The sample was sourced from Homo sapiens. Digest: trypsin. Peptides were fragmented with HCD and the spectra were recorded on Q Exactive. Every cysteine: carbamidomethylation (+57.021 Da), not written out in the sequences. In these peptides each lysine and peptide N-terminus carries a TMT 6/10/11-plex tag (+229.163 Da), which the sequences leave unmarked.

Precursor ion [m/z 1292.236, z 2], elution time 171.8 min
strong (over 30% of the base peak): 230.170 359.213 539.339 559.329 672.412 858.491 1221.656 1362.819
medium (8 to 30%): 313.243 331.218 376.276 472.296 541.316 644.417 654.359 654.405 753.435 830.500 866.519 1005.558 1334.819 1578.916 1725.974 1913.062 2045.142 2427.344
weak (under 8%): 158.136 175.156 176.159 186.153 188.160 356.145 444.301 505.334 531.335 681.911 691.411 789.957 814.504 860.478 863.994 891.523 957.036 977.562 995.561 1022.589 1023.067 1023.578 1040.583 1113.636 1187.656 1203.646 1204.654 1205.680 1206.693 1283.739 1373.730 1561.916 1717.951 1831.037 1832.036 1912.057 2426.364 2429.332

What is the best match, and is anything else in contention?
{"EISLWFKPEELVDYK": "99%"}

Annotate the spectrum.
230.17 cleaved tag; 331.22 a_1; 356.15 internal-PEE; 359.21 b_1; 376.28 y_1; 444.30 a_2; 472.30 b_2; 505.33 internal-FK; 531.34 a_3; 539.34 y_2; 541.32 b_3-H2O; 559.33 b_3; 644.42 a_4; 654.36 y_3; 654.41 b_4-H2O; 672.41 b_4; 681.91 b_7 2+; 691.41 internal-WFK; 753.44 y_4; 789.96 y_9 2+; 830.50 a_5; 858.49 b_5; 866.52 y_5; 957.04 b_12-NH3 2+; 977.56 a_6; 995.56 y_6; 1005.56 b_6; 1023.07 b_13 2+; 1023.58 b_13 2+ isotope; 1203.65 y_8-H2O; 1221.66 y_8; 1334.82 a_7; 1362.82 b_7; 1578.92 y_9; 1717.95 b_10; 1725.97 y_10; 1831.04 b_11; 1832.04 b_11 isotope; 1912.06 y_11; 1913.06 y_11 isotope; 2045.14 b_13

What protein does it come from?
Nucleoside diphosphate kinase B (NME2, P22392), residues 129 to 143.